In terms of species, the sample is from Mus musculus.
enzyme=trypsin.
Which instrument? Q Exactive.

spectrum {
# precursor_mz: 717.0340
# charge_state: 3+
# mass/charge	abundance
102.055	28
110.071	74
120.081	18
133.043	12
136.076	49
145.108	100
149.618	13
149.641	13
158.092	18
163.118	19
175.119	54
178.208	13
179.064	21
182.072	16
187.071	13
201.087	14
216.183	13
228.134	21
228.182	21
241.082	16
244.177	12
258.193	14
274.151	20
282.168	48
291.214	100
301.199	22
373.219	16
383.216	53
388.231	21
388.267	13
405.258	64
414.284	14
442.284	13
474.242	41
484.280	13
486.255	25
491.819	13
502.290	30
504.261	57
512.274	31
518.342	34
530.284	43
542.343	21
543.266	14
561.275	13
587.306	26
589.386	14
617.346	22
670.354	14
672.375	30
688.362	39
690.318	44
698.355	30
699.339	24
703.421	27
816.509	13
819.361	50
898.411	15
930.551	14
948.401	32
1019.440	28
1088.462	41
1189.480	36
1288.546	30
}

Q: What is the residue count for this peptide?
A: Number of residues: 18.

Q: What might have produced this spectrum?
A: [+144.1021]-SGGQSEEEASINLNAINK[+144.1021], 99%

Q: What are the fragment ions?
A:
y1	291.214
y2	405.258
y3	518.342
y5	703.421
y6	816.509
y7	930.551
b4	474.242
b5	561.275
b6	690.318
b7	819.361
b8	948.401
b9	1019.440
y2-NH3	388.231
b5-H2O	543.266
b10-H2O	1088.462
E immonium	102.055
tag ion	145.108

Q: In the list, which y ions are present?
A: y1, y2, y3, y5, y6 and y7.

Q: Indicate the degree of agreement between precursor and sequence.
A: The calculated m/z equals 717.0374; accordingly, the error equals -4.7 ppm.

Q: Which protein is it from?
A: Fructose-bisphosphate aldolase A (Aldoa, P05064), residues 272 to 289 (other genes whose proteins hold it: 2).

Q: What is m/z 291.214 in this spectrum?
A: m/z 291.214 is y1: the last residue (K), charge 1+.